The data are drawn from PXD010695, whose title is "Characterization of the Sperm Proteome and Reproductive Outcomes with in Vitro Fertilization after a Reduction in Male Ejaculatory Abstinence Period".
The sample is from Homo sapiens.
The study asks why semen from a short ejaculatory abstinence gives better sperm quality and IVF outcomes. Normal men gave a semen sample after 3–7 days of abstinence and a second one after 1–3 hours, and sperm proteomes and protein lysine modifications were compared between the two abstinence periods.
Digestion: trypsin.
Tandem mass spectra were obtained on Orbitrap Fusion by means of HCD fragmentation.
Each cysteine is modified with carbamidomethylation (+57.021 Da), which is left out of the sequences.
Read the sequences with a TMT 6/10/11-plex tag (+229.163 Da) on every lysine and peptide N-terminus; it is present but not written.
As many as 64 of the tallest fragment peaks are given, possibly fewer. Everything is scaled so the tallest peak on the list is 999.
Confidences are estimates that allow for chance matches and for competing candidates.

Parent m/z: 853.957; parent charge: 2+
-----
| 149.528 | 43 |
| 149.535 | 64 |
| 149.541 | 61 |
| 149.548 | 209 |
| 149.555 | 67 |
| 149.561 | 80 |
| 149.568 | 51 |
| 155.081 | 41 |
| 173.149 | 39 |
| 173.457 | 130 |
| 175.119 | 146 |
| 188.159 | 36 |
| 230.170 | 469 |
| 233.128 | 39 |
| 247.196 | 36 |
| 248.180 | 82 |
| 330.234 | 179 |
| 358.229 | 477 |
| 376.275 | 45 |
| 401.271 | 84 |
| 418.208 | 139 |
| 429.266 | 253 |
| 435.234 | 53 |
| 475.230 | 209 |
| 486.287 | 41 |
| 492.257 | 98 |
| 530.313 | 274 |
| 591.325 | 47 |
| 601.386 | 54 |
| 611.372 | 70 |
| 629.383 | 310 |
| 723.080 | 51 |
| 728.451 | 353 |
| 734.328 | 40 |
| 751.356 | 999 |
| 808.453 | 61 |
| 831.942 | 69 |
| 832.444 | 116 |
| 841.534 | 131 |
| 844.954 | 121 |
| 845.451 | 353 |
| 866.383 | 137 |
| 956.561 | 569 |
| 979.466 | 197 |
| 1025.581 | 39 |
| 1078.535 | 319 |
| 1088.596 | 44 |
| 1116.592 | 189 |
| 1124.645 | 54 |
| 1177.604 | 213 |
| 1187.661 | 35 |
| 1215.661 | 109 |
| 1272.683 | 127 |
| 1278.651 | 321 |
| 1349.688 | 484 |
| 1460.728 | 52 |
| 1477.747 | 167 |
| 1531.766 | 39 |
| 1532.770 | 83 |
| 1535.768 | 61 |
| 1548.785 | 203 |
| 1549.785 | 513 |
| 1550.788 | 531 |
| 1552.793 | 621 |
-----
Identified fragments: int GP = 155.081, y1 = 175.119, intact tag = 230.170, a1 = 330.234, b1 = 358.229, a2 = 401.271, y3-NH3 = 418.208, b2 = 429.266, y3 = 435.234, y4-NH3 = 475.230, y4 = 492.257, b3 = 530.313, y5 = 591.325, a4 = 601.386, b4-H2O = 611.372, b4 = 629.383, b5 = 728.451, y6-NH3 = 734.328, y6 = 751.356, b6 = 841.534, precursor-H2O^2 = 844.954, precursor-NH3^2 = 845.451, y7 = 866.383, b7 = 956.561, y8 = 979.466, y9 = 1078.535, a8 = 1088.596, b8 = 1116.592, y10 = 1177.604, a9 = 1187.661, b9 = 1215.661, b10 = 1272.683, y11 = 1278.651, y12 = 1349.688
Possible sequences: {"QATVVLN(deam)CVGPYR": 0.99}
Elemental formula: C72[13C]4H124N19[15N]O22S
Monoisotopic mass: 1705.9024 Da
Share of listed intensity explained: 67%
Bond coverage: 11 of 12
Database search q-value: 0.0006
Source protein: Saccharopine dehydrogenase-like oxidoreductase (SCCPDH, Q8NBX0)
Organism: Homo sapiens
Precursor neutral mass: 1705.899 Da
Order not fixed by the main ion series: P11-Y12